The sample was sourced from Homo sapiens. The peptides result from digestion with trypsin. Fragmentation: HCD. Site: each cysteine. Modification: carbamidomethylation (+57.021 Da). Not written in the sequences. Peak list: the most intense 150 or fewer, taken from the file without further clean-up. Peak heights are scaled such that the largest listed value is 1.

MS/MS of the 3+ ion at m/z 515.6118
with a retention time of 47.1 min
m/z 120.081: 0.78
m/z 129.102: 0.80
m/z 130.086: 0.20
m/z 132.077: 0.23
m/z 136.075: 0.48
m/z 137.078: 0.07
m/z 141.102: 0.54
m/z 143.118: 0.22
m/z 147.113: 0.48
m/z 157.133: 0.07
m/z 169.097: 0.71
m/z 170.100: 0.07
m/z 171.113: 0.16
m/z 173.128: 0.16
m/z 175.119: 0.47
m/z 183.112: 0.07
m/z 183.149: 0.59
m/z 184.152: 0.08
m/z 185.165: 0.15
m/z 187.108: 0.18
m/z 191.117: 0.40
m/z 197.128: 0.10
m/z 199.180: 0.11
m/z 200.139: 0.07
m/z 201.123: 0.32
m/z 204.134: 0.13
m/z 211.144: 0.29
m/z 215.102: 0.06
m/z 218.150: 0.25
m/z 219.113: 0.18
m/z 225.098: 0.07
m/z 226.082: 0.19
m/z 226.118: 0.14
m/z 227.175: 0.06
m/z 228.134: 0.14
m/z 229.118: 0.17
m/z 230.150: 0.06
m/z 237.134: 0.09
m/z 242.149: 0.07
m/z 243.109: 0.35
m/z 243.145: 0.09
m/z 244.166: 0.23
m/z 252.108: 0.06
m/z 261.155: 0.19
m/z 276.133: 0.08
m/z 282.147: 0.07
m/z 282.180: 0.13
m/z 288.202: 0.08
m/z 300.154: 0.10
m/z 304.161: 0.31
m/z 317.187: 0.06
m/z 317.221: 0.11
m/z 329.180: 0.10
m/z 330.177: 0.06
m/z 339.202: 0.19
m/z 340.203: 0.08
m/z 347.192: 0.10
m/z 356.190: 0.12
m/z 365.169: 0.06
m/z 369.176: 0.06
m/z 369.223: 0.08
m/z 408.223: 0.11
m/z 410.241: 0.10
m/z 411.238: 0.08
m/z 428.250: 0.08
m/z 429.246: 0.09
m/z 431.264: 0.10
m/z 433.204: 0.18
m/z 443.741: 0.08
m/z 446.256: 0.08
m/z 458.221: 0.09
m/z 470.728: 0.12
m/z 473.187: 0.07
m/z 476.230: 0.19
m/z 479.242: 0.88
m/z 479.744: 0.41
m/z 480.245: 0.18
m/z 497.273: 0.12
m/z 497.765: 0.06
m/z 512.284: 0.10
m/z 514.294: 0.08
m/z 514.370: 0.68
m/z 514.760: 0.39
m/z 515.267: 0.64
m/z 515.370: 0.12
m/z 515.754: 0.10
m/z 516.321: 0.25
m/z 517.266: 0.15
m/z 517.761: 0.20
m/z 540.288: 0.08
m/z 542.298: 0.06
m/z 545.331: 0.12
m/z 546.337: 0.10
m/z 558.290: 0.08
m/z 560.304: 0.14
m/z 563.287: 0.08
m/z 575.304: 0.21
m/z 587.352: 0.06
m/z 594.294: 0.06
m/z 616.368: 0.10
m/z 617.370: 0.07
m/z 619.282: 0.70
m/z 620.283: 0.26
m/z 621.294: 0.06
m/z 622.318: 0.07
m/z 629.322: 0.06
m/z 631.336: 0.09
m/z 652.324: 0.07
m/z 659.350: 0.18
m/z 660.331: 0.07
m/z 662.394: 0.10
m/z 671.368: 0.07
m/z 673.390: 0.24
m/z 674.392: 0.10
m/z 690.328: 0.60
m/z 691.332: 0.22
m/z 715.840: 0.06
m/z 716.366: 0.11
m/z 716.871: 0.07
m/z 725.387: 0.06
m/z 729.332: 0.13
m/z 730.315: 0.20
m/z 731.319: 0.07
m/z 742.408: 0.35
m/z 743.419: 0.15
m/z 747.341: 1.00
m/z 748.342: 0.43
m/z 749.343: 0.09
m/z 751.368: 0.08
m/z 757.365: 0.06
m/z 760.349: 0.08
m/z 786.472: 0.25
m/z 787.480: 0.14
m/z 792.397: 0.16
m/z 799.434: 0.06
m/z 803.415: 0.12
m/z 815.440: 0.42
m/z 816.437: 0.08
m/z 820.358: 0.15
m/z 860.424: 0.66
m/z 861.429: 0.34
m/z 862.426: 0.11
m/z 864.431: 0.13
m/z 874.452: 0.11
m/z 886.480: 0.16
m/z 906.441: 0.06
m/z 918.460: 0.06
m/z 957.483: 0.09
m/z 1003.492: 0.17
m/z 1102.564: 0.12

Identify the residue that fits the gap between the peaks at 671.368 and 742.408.
The step is 71.040; alanine (A) has residue mass 71.037 and matches it.

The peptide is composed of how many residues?
Residues: 14.

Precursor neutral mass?
In daltons, 1543.814, from (m/z − 1.00728) × 3.

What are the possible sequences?
1. LSNKVEAIDVEEAK [99%]

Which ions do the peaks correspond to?
| m/z | ion |
|---|---|
| 147.11 | y1 |
| 218.15 | y2 |
| 347.19 | y3 |
| 476.23 | y4 |
| 575.30 | y5 |
| 690.33 | y6 |
| 803.42 | y7 |
| 874.45 | y8 |
| 1003.49 | y9 |
| 1102.56 | y10 |
| 716.37 | y13(2+) |
| 201.12 | b2 |
| 671.37 | b6 |
| 742.41 | b7 |
| 428.25 | b8(2+) |
| 129.10 | y1-18 |
| 130.09 | y1-17 |
| 200.14 | y2-18 |
| 329.18 | y3-18 |
| 458.22 | y4-18 |
| 183.11 | b2-18 |
| 725.39 | b7-17 |
| 173.13 | a2 |
| 691.33 | y6 13C |
| 716.87 | y13(2+) 13C |
Probable second peptide in the scan: APIQWEER, 2+, precursor 514.76. Ions: b2 169.10, y1 175.12, b3 282.18, y2 304.16, b4 410.24, y3 433.20, y4 619.28, y5 747.34, y6 860.42, y7 957.48